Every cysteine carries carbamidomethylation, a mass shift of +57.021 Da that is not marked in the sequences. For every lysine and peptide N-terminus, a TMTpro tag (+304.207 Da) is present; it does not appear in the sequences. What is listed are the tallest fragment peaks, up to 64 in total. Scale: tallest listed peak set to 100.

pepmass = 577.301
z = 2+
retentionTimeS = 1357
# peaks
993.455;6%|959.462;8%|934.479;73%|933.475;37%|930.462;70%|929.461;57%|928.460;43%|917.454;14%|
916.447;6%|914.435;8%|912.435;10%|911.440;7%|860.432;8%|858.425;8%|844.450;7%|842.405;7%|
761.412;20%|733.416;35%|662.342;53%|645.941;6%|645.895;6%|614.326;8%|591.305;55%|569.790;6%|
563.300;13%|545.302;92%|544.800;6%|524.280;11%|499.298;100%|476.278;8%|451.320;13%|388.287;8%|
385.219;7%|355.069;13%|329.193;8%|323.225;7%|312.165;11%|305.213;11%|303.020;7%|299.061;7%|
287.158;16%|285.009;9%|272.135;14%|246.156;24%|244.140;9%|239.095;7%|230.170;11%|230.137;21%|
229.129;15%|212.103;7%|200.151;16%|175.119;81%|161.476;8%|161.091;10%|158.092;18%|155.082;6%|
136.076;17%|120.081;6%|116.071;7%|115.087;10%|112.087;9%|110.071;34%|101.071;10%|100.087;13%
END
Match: GNDAVM(ox)AR
Estimated probability: 99%
Chemical formula: C40[13C]7H81N13[15N]2O16S; Theoretical neutral mass: 1152.5882 Da; Bond coverage: 6 of 7
Peak annotations:
* 499.30 = y5-CH4SO
* 545.30 = precursor-CH4SO^2
* 175.12 = y1
* 591.31 = b3
* 662.34 = b4
* 733.42 = a5
* 246.16 = y2
* 761.41 = b5
* 158.09 = y1-NH3
* 229.13 = y2-NH3
* 563.30 = y5
* 305.21 = tag ion
* 112.09 = Imm-R-NH3
* 476.28 = b2
* 614.33 = y6-CH4SO
* 329.19 = y3-CH4SO
* 844.45 = b6-CH4SO

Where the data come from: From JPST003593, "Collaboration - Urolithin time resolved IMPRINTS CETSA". This one is from Homo sapiens. Sample conditions: strain: HEK293; material: cells; fraction: 2. The proteins had been digested by trypsin. For these measurements the instrument was Q Exactive and fragmentation was done by HCD.